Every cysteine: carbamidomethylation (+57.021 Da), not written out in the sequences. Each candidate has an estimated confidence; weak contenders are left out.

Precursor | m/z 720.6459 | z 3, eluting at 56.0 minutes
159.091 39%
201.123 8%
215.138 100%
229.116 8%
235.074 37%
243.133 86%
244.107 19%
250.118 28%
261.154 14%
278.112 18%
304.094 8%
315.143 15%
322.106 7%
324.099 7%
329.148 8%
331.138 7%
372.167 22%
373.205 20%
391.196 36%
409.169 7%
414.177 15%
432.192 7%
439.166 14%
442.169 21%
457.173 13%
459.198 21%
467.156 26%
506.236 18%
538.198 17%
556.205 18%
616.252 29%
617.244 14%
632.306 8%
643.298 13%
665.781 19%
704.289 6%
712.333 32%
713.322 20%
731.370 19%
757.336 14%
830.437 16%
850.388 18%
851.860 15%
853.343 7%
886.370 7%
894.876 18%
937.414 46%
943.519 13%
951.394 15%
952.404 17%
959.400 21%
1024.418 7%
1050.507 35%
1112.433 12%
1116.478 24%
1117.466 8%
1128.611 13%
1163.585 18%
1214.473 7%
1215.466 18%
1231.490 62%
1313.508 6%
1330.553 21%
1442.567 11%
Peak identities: 261.154 = y2; 506.236 = y4; 643.298 = y5; 757.336 = y6; 1231.490 = y10; 616.252 = y10^2+; 1330.553 = y11; 665.781 = y11^2+; 894.876 = y15^2+; 959.400 = y16^2+; 243.133 = b2; 1214.473 = y10-17; 886.370 = y15-17^2+; 215.138 = a2; 331.138 = internal SGW; 372.167 = internal GWQ; 459.198 = internal SGWQ; 159.091 = W immonium
What it could be:
- LEESGWQVN[Deamidated]NNMNHNMNK	about even
- LEESGWQVNN[Deamidated]NMNHNMNK	less likely
- LEESGWQVNNN[Deamidated]MNHNMNK	less likely
Precursor neutral mass: 2158.916 Da

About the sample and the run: The sample derives from Homo sapiens. Conditions of this sample: strain: K562; treatment: none (nuclear proteome); extract: nuclear extract, FASP digest; method: label-free, SAX fractionation; fraction: SAX pH 5. For digestion, trypsin was used. MS/MS fragmentation: HCD.